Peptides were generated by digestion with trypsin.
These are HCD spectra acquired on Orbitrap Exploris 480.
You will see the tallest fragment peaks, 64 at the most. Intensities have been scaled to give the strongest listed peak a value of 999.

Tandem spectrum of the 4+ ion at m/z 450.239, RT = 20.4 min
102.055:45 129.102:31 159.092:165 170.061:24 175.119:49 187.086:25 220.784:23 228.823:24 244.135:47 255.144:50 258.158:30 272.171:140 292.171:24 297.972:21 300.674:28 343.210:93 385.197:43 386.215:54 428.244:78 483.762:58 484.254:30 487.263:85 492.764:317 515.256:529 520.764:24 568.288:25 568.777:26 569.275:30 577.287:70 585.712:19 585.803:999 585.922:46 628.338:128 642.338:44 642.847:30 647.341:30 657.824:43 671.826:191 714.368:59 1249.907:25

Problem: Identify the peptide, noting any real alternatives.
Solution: {"TRQEIWERENIAPR": "firm, 99%"}

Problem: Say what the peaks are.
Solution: 175.119 -> y(1)+ | 272.171 -> y(2)+ | 343.210 -> y(3)+ | 428.244 -> y(7)++ | 492.764 -> y(8)++ | 585.803 -> y(9)++ | 642.338 -> y(10)++ | 258.158 -> b(2)+ | 386.215 -> b(3)+ | 515.256 -> b(4)+ | 628.338 -> b(5)+ | 671.826 -> b(10)++ | 255.144 -> y(2)-NH3+ | 483.762 -> y(8)-H2O++ | 484.254 -> y(8)-NH3++ | 577.287 -> y(9)-NH3++ | 487.263 -> a(4)+ | 102.055 -> E immonium | 159.092 -> W immonium

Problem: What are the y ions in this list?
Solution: y1, y2, y3, y7, y8, y9 and y10.

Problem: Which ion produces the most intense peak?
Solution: The peak at m/z 585.803 comes from y(9)++, that is, the last 9 residues (WERENIAPR), charge 2+.

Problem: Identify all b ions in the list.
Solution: b2, b3, b4, b5 and b10.